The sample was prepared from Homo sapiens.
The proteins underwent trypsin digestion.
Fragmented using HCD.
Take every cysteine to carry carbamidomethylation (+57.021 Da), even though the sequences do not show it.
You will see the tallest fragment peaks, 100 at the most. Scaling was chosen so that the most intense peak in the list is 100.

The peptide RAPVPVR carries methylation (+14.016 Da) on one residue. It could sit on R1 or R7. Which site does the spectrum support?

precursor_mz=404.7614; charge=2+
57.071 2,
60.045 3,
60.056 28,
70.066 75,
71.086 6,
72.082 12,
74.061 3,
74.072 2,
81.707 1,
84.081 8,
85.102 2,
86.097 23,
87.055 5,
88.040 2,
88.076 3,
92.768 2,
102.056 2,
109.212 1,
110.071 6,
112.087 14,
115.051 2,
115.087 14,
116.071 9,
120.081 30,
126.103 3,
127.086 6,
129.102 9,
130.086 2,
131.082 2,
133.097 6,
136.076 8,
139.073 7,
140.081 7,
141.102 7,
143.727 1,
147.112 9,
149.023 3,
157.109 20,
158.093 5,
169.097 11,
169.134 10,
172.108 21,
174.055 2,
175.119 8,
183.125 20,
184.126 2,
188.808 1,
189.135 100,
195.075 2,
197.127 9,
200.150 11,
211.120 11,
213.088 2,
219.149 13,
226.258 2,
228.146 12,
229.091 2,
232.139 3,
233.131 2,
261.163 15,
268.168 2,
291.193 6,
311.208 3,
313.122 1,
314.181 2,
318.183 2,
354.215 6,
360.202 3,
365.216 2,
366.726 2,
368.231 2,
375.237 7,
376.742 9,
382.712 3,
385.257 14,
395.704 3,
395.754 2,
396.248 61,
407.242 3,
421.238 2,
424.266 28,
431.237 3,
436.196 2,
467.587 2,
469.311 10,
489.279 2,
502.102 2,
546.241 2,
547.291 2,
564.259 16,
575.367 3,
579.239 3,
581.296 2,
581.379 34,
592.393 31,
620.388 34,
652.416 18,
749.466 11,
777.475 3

With the modification at R7, the peptide reads RAPVPVR(me). Modification at R7 explains y(1) at 189.135, y(5) at 581.379 and b(6) at 620.388; modification at R1 does not.

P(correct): 0.95
Peak labels: y(1) 189.135 | P immonium 70.066 | precursor-NH3 2+ 396.248 | y(5) 581.379 | b(6) 620.388 | a(6) 592.393 | b(4) 424.266 | y(1)-NH3 172.108 | y(6) 652.416 | b(5) 2+ 261.163 | y(3) 385.257 | R-NH3 immonium 112.087 | b(2) 228.146 | V immonium 72.082 | int AP 169.097 | a(2) 200.150 | b(2)-NH3 211.120 | int PV-CO 169.134 | int PV 197.127 | int AP-CO 141.102 | y(5) 2+ 291.193 | b(4)-NH3 407.242 | precursor-H2O 2+ 395.754 | int APVP 365.216 | y(3)-NH3 368.231 | int APV 268.168